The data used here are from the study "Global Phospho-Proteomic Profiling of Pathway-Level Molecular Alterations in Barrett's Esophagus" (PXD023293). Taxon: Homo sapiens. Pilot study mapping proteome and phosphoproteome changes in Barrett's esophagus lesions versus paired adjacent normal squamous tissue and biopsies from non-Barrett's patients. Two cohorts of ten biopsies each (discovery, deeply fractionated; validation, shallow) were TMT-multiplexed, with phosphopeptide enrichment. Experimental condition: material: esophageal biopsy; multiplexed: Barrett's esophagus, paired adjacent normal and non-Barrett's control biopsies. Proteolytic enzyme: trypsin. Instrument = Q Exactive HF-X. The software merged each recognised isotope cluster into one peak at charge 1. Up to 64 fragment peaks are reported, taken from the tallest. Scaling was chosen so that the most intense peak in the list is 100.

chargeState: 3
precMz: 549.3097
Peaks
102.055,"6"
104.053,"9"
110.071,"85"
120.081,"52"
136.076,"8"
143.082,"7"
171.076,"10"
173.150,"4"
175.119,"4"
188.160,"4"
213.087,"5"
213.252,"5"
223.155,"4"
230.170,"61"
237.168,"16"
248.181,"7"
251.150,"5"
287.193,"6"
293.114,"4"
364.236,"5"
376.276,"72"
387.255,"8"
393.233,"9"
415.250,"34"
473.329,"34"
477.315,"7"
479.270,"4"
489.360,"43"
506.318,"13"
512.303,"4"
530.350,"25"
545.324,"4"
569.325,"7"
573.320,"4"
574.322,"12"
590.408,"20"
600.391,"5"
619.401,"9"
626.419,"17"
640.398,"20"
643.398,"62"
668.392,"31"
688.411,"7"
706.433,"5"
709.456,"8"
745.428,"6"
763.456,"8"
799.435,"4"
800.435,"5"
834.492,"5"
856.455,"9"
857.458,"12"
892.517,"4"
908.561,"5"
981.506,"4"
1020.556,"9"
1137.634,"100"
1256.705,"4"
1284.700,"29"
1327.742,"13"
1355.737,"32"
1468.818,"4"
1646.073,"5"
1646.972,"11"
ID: (tmt)-GQPGVMGFP(ox)GPK(tmt) (99%)
Monoisotopic mass: 1644.9063 Da
Bond coverage: 11 of 11
Precursor neutral mass: 1644.907 Da
Residues the ladder does not order: none
Assigned peaks: 104.053 [immonium M]; 120.081 [immonium F]; 230.170 [whole tag]; 237.168 [y2 2+]; 287.193 [b1]; 376.276 [y1]; 387.255 [a2]; 415.250 [b2]; 473.329 [y2]; 512.303 [b3]; 530.350 [y3]; 569.325 [b4]; 640.398 [a5]; 643.398 [y4]; 668.392 [b5]; 799.435 [b6]; 856.455 [b7]